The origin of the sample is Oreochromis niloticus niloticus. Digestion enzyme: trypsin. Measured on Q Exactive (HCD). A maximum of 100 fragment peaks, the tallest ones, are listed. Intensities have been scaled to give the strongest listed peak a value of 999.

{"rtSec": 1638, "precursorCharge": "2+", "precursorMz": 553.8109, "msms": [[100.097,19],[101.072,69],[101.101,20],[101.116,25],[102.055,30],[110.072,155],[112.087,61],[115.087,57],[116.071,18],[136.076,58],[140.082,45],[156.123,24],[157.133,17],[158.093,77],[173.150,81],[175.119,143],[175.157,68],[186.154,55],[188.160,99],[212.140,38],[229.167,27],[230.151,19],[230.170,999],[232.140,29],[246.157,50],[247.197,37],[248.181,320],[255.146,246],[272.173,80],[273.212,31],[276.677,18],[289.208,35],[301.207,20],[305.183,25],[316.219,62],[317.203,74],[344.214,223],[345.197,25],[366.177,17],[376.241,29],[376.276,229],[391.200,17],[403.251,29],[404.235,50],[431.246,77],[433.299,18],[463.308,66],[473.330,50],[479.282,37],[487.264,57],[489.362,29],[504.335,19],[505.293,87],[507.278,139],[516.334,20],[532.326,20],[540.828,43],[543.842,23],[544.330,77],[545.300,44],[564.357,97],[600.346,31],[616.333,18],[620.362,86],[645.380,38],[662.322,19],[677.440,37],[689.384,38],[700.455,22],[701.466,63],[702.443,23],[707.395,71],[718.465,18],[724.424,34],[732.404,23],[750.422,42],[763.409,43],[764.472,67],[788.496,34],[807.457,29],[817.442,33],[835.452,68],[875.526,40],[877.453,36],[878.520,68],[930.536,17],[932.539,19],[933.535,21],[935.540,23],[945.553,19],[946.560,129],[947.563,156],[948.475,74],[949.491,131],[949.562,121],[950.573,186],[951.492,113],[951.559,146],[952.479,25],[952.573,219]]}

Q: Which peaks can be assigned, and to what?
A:
mz,ion
101.072,Q immonium
112.087,R-NH3 immonium
136.076,Y immonium
158.093,y(1)-NH3
175.119,y(1)
230.170,intact tag
255.146,y(2)-NH3
272.173,y(2)
316.219,a(1)
344.214,b(1)
479.282,a(2)
487.264,y(4)
507.278,b(2)
545.300,prec-NH3++
600.346,y(5)
620.362,b(3)
689.384,b(4)-H2O
707.395,b(4)
763.409,y(6)
807.457,a(5)
817.442,b(5)-H2O
835.452,b(5)

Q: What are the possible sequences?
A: [TMT6plex]-NYISQPR
Match probability: 99%

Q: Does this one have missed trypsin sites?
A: No.

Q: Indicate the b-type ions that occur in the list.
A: b1, b2, b3, b4 and b5.